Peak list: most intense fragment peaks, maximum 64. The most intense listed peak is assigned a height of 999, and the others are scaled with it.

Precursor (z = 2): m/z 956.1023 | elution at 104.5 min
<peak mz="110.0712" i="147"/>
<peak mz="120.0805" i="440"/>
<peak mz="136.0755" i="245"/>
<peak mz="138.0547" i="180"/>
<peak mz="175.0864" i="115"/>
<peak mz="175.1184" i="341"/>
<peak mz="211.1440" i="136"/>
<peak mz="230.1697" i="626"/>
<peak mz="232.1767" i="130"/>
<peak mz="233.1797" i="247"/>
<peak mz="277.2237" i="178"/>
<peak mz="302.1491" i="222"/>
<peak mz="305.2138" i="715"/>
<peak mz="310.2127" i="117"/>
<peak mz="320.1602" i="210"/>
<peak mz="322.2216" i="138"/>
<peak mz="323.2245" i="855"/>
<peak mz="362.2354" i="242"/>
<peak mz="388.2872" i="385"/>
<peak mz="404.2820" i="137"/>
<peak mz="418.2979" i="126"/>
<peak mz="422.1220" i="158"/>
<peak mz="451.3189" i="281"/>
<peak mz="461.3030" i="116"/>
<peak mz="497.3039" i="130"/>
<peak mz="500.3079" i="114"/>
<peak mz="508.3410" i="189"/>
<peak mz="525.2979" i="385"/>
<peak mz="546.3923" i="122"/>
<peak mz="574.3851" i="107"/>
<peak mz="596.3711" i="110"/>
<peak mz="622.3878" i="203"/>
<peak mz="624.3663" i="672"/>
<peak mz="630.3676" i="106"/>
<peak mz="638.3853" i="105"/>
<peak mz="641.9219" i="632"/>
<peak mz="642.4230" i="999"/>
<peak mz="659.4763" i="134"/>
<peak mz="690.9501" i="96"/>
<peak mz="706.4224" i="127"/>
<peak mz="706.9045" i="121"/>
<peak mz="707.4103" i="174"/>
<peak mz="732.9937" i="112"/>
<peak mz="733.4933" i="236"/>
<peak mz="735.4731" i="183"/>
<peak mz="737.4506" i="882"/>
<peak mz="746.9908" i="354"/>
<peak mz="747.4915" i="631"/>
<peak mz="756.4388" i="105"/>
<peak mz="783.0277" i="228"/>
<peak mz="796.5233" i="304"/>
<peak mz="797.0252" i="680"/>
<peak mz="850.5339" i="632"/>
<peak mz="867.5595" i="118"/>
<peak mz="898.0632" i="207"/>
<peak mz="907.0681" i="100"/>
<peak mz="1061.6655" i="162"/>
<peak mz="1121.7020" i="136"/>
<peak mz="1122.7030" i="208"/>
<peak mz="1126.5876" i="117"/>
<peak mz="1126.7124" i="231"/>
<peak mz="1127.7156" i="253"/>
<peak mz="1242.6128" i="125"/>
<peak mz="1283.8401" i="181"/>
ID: (tmtpro)-GYVIIK(tmtpro)PLVW(ox)V, 75%
Precursor neutral mass: 1910.190 Da
Ions assigned:
<peak mz="110.0712" i="147"/> "?"
<peak mz="120.0805" i="440"/> "?"
<peak mz="136.0755" i="245"/> "Y immonium"
<peak mz="138.0547" i="180"/> "?"
<peak mz="175.0864" i="115"/> "?"
<peak mz="175.1184" i="341"/> "?"
<peak mz="211.1440" i="136"/> "?"
<peak mz="230.1697" i="626"/> "?"
<peak mz="232.1767" i="130"/> "?"
<peak mz="233.1797" i="247"/> "?"
<peak mz="277.2237" i="178"/> "?"
<peak mz="302.1491" i="222"/> "y2-18"
<peak mz="305.2138" i="715"/> "whole tag"
<peak mz="310.2127" i="117"/> "internal-PLV"
<peak mz="320.1602" i="210"/> "y2"
<peak mz="322.2216" i="138"/> "?"
<peak mz="323.2245" i="855"/> "?"
<peak mz="362.2354" i="242"/> "b1"
<peak mz="388.2872" i="385"/> "?"
<peak mz="404.2820" i="137"/> "?"
<peak mz="418.2979" i="126"/> "?"
<peak mz="422.1220" i="158"/> "?"
<peak mz="451.3189" i="281"/> "?"
<peak mz="461.3030" i="116"/> "?"
<peak mz="497.3039" i="130"/> "a2"
<peak mz="500.3079" i="114"/> "?"
<peak mz="508.3410" i="189"/> "?"
<peak mz="525.2979" i="385"/> "b2"
<peak mz="546.3923" i="122"/> "?"
<peak mz="574.3851" i="107"/> "?"
<peak mz="596.3711" i="110"/> "a3"
<peak mz="622.3878" i="203"/> "?"
<peak mz="624.3663" i="672"/> "b3"
<peak mz="630.3676" i="106"/> "?"
<peak mz="638.3853" i="105"/> "?"
<peak mz="641.9219" i="632"/> "b6^2"
<peak mz="642.4230" i="999"/> "?"
<peak mz="659.4763" i="134"/> "internal-IIK(tmtpro)"
<peak mz="690.9501" i="96"/> "?"
<peak mz="706.4224" i="127"/> "?"
<peak mz="706.9045" i="121"/> "?"
<peak mz="707.4103" i="174"/> "?"
<peak mz="732.9937" i="112"/> "?"
<peak mz="733.4933" i="236"/> "?"
<peak mz="735.4731" i="183"/> "?"
<peak mz="737.4506" i="882"/> "b4"
<peak mz="746.9908" i="354"/> "b8^2"
<peak mz="747.4915" i="631"/> "b8^2 iso1"
<peak mz="756.4388" i="105"/> "?"
<peak mz="783.0277" i="228"/> "?"
<peak mz="796.5233" i="304"/> "b9^2"
<peak mz="797.0252" i="680"/> "?"
<peak mz="850.5339" i="632"/> "b5"
<peak mz="867.5595" i="118"/> "?"
<peak mz="898.0632" i="207"/> "?"
<peak mz="907.0681" i="100"/> "?"
<peak mz="1061.6655" i="162"/> "y6"
<peak mz="1121.7020" i="136"/> "?"
<peak mz="1122.7030" i="208"/> "?"
<peak mz="1126.5876" i="117"/> "?"
<peak mz="1126.7124" i="231"/> "?"
<peak mz="1127.7156" i="253"/> "?"
<peak mz="1242.6128" i="125"/> "?"
<peak mz="1283.8401" i="181"/> "?"

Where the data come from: Sample from Homo sapiens. Peptides were produced with trypsin as the protease. Tandem mass spectra were obtained on Orbitrap Exploris 480 by means of HCD fragmentation.